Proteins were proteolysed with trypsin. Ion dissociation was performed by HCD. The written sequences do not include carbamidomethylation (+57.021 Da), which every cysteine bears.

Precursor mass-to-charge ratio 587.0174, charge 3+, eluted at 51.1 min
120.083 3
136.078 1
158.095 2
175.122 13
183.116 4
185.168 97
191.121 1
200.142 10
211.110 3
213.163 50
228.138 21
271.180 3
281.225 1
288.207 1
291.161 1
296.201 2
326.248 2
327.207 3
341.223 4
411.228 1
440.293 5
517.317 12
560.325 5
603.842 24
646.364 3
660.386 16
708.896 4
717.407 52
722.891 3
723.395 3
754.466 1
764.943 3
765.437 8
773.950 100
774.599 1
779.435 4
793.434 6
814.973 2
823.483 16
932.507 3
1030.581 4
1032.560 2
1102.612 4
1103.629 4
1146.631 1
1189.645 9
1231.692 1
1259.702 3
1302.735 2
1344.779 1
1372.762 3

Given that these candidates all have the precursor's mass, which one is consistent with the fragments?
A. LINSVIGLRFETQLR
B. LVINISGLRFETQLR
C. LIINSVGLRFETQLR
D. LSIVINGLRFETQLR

The answer is LVINISGLRFETQLR, option B. b and y ions that find a matching peak: 8 for A, 14 for B, 7 for C and 7 for D.

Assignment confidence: 99%
Annotated peaks: {"175.122": "y1", "288.207": "y2", "517.317": "y4", "646.364": "y5", "793.434": "y6", "560.325": "y9 2+", "603.842": "y10 2+", "660.386": "y11 2+", "717.407": "y12 2+", "773.950": "y13 2+", "823.483": "y14 2+", "213.163": "b2", "326.248": "b3", "440.293": "b4", "158.095": "y1-NH3", "271.180": "y2-NH3", "932.507": "y7-NH3", "1102.612": "y9-NH3", "1189.645": "y10-NH3", "1302.735": "y11-NH3", "708.896": "y12-NH3 2+", "764.943": "y13-H2O 2+", "765.437": "y13-NH3 2+", "814.973": "y14-NH3 2+", "185.168": "a2", "200.142": "int IN-CO", "228.138": "int IN", "327.207": "int VIN", "341.223": "int INI", "120.083": "Imm-F"}